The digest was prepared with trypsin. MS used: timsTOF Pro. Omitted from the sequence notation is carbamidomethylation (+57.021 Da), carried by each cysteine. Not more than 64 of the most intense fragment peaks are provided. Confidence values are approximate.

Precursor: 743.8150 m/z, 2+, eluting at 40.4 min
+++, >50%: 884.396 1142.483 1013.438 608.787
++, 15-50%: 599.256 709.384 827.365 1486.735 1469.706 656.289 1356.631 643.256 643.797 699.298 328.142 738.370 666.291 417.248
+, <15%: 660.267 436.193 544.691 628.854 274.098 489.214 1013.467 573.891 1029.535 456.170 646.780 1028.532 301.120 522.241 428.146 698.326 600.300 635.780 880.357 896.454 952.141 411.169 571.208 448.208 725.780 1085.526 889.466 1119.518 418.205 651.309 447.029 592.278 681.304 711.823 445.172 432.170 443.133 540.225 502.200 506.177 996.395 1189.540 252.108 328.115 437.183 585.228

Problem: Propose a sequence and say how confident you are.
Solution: ASWEEGEVYTCR
P(correct): 99%

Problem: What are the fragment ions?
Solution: y3 = 436.193 | int. WEE = 445.172 | b5-H2O = 585.228 | y4 = 599.256 | b6 = 660.267 | y5-NH3 = 681.304 | y5 = 698.326 | y11-H2O++ = 699.298 | y6 = 827.365 | y7 = 884.396 | y8-NH3 = 996.395 | y8 = 1013.438 | y9 = 1142.483

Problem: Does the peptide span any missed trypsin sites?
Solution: Missed cleavages: none.